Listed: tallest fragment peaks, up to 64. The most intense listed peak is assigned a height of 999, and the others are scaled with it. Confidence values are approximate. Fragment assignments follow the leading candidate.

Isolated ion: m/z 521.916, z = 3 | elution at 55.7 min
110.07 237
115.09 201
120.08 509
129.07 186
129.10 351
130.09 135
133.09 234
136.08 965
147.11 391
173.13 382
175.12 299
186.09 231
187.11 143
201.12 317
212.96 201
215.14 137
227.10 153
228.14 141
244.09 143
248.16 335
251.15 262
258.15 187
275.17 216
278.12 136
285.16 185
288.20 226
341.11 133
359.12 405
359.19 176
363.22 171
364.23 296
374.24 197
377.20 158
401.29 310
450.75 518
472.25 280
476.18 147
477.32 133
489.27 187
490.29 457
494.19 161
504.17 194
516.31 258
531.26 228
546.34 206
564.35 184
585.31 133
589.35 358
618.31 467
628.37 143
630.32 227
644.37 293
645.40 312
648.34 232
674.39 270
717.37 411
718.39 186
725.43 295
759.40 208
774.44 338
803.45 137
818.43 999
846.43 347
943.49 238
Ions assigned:
136.08  imm(Y)
175.12  y1
244.09  b2
288.20  y2
341.11  b3-H2O
359.12  b3
401.29  y3
472.25  y8^2+
504.17  b4-H2O
516.31  y4
644.37  y5
759.40  y6
846.43  y7
943.49  y8
Peptide call: QDDYVPSDQDLLR
Certainty: 0.99
Alternative assignments: none in contention
Modified residues: none; Formula: C66H102N18O26; Calculated mass: 1562.7213 Da; Intensity explained: 25%; Organism: Bos taurus; Order taken from the database: Q1-D2, Y4-V5
Apparently also in the isolation window: LHLLSVEGQVIETK/3 at m/z 522.63, with y1 147.11, y2 248.16, b2 251.15, b3 364.23, y3 377.20, b4 477.32, y4 490.29, b5 564.35, y5 589.35, y7 774.44

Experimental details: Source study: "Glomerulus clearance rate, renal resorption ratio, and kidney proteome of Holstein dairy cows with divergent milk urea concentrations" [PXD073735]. The sample material stems from Bos taurus. Experimental condition: strain: German Holstein; material: kidney cortex and medulla; medium: total mixed ration, 15% crude protein. Digested with trypsin. The mass spectrometer was Q Exactive HF.